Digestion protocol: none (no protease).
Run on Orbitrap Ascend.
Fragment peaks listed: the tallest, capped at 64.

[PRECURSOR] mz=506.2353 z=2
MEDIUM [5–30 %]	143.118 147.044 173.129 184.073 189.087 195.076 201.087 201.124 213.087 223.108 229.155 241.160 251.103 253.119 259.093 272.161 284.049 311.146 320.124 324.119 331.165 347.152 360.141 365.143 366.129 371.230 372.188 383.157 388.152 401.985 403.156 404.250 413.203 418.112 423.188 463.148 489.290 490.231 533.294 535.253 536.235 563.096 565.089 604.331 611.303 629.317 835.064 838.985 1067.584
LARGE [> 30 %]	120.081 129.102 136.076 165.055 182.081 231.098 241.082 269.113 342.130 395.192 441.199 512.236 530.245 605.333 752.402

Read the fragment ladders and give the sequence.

The precursor ion at m/z 506.2353 carries charge 2+, so its neutral mass is 1010.456 Da.

y ladder, read from the C-terminal end, beginning with water plus a proton (19.018):
y1 182.081: +163.063 = Y
y2 269.113: +87.032 = S
y3 383.157: +114.044 = N
Last y -> MH+ (whole peptide): 628.31 = an unread stretch

Take a proton (1.007) as the start and read the b series from the N-terminus:
b2 259.093: +258.086 = possibly E + E
b3 360.141: +101.048 = T
b5 530.245: +170.104 = a gap consistent with A + V, or G + L/I
b6 629.317: +99.072 = V
Gap from the last b ion to MH+ - H2O: 364.14 = an unread stretch

Combined: [gap 258.086]T[gap 170.104]VNSY. These steps give only the mass of each gap.

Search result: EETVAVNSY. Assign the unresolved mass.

258.086: EE, 258.085 by calculation
170.104: VA, 170.106 by calculation
Peptide mass: 1010.456 Da (calculated).

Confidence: firm, 99%
Fragment assignments: Y immonium at 136.08, int TV-CO at 173.13, y(1) at 182.08, int TV at 201.12, a(2) at 231.10, b(2)-H2O at 241.08, y(2)-H2O at 251.10, b(2) at 259.09, y(2) at 269.11, int TVA at 272.16, b(3)-H2O at 342.13, b(3) at 360.14, y(3)-H2O at 365.14, y(3)-NH3 at 366.13, int TVAV at 371.23, int AVNS at 372.19, y(3) at 383.16, b(4)-H2O at 441.20, b(5)-H2O at 512.24, b(5) at 530.25, y(5)-H2O at 535.25, y(5)-NH3 at 536.24, b(6)-H2O at 611.30, b(6) at 629.32